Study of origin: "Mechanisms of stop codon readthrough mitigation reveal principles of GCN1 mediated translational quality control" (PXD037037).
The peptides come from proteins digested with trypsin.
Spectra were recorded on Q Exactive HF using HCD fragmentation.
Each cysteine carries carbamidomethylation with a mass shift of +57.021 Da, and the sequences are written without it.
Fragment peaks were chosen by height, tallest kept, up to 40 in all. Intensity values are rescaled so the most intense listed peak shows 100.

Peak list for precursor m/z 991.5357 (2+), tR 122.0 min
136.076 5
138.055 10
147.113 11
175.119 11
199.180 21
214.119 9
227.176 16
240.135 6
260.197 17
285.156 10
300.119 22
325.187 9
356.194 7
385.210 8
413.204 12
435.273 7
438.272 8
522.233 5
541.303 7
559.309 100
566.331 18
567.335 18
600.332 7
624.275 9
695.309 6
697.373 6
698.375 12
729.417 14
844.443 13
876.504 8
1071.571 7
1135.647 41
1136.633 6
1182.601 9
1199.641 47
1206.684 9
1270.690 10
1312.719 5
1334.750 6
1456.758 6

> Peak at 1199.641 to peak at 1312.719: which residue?
The residue matching the gap of 113.078 is leucine or isoleucine (L/I), residue mass 113.084.

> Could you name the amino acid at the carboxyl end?
Lysine, i.e. K.

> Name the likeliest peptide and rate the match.
LIANNGSIQNIDGIPSDIK
Assignment confidence: very strong

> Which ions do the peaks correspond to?
y1 = 147.113, y2 = 260.197, y5 = 559.309, y7 = 729.417, y8 = 844.443, y10 = 1071.571, y11 = 1199.641, y12 = 1312.719, y14 = 1456.758, b2 = 227.176, y5-18 = 541.303, y11-17 = 1182.601, a2 = 199.180, int. PSD = 300.119, int. IQN = 356.194, int. IPSD = 413.204

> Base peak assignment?
Assignment for m/z 559.309: y5, i.e. the last 5 residues (PSDIK), charge 1+.

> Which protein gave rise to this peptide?
Ribonucleoside-diphosphate reductase large subunit (rnr-1, Q03604, Caenorhabditis elegans), residues 665 to 683.

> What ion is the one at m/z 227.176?
The signal at m/z 227.176 is annotated b2: the first 2 residues (LI), charge 1+.

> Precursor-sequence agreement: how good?
m/z calculated: 991.5313. Resulting error: +4.5 ppm.